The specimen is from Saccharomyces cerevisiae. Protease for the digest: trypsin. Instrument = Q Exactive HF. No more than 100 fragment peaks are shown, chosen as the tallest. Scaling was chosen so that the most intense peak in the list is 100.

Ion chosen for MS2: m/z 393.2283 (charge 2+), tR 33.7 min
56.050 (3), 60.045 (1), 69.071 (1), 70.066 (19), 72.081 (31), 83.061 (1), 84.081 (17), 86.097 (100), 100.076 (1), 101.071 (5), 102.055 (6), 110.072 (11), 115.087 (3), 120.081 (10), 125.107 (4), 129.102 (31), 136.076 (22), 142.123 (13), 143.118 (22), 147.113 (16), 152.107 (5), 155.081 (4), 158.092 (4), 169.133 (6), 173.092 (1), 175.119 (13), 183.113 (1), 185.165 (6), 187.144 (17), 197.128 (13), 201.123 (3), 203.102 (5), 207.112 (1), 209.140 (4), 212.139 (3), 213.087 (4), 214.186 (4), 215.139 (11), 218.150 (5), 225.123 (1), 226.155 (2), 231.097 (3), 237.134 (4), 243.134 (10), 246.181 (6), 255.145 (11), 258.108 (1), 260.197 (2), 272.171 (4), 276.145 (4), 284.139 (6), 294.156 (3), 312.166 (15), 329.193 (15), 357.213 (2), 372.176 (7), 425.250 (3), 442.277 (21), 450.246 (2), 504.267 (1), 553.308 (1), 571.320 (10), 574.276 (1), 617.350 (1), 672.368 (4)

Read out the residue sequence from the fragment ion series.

Precursor m/z 393.2283, charge 2+, neutral mass 784.442 Da.

Beginning at water plus a proton (19.018), read the y ions from the C-terminus:
y1 175.119: +156.101 = R
y2 272.171: +97.052 = P
y3 329.193: +57.022 = G
y4 442.277: +113.084 = L/I
y5 571.320: +129.043 = E
y6 672.368: +101.048 = T
Intact peptide (MH+) less the final y ion: 113.08 = L/I

Sequence matched: LTELGPR (theoretical mass 784.444 Da). The steps do not tell L from I, so the letters chosen there are not shown by the ladders.

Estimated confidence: secure, 99%
Annotated peaks:
  175.119 y1
  272.171 y2
  329.193 y3
  442.277 y4
  571.320 y5
  672.368 y6
  215.139 b2
  158.092 y1-NH3
  255.145 y2-NH3
  312.166 y3-NH3
  425.250 y4-NH3
  553.308 y5-H2O
  197.128 b2-H2O
  187.144 a2
  155.081 internal GP
  203.102 internal TE-CO
  213.087 internal TE-H2O
  225.123 internal EL-H2O
  231.097 internal TE
  243.134 internal EL
  70.066 imm. P
  86.097 imm. L/I
  102.055 imm. E